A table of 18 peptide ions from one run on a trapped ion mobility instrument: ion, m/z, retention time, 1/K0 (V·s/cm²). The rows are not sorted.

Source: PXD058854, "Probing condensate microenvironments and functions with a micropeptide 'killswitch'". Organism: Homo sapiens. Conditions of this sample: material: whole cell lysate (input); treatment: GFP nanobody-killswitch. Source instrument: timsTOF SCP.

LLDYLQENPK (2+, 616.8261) RT 32.0 min; 1/K0 = 0.955
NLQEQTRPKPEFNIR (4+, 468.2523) RT 23.3 min; 1/K0 = 0.810
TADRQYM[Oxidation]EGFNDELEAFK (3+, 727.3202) RT 41.7 min; 1/K0 = 0.859
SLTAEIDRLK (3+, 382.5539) RT 30.1 min; 1/K0 = 0.706
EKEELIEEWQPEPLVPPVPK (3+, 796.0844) RT 47.6 min; 1/K0 = 1.039
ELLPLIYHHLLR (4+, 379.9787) RT 44.8 min; 1/K0 = 0.722
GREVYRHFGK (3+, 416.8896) RT 11.4 min; 1/K0 = 0.740
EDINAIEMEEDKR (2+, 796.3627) RT 24.0 min; 1/K0 = 1.061
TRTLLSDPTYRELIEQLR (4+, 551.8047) RT 45.4 min; 1/K0 = 0.814
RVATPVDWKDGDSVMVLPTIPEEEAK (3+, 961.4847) RT 44.8 min; 1/K0 = 1.078
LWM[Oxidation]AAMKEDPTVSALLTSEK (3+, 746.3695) RT 44.1 min; 1/K0 = 1.031
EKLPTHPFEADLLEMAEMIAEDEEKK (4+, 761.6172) RT 59.7 min; 1/K0 = 1.032
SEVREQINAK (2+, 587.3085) RT 11.8 min; 1/K0 = 0.901
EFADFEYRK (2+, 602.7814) RT 25.3 min; 1/K0 = 0.908
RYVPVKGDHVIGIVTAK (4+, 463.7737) RT 25.7 min; 1/K0 = 0.872
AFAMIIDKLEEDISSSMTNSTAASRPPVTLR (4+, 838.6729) RT 61.1 min; 1/K0 = 1.049
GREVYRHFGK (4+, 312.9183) RT 11.4 min; 1/K0 = 0.656
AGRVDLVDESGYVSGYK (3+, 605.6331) RT 30.6 min; 1/K0 = 0.894